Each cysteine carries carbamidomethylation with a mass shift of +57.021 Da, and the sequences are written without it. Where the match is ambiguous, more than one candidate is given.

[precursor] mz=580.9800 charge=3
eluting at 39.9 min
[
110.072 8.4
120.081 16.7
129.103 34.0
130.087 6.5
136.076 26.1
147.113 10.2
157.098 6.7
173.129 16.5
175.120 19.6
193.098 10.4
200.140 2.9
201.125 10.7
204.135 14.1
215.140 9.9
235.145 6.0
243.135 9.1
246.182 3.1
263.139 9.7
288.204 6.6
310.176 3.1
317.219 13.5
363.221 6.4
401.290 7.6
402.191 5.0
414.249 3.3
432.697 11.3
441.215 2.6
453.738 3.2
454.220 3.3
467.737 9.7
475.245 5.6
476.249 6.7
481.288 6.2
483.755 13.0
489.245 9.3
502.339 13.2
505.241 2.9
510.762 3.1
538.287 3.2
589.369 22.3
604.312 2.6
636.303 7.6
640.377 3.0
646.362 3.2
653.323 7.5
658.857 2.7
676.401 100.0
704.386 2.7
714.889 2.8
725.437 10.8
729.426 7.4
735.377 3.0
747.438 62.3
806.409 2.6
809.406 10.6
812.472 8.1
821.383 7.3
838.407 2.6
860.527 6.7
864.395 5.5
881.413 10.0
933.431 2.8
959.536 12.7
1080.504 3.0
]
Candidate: [Carbamyl]-LKHEDTNLASSTIIR
Posterior probability: 50%
Other contenders: [Carbamyl]-LKHEDTNLASSTLLR - 50%
Mass alone cannot separate the I and L versions.
Observed mass: 1739.918 Da
Peak identities for the leading candidate: imm. H at 110.072, a1 at 129.103, b1 at 157.098, y1 at 175.120, int(TI) at 215.140, y2 at 288.204, y3 at 401.290, b7-NH3^2+ at 432.697, b7^2+ at 441.215, y4 at 502.339, y5 at 589.369, y6 at 676.401, y7-H2O at 729.426, y7 at 747.438, y8 at 860.527, b7-NH3 at 864.395, b7 at 881.413

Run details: The biological source of the sample is Homo sapiens. Digestion: trypsin. Fragmentation method: HCD.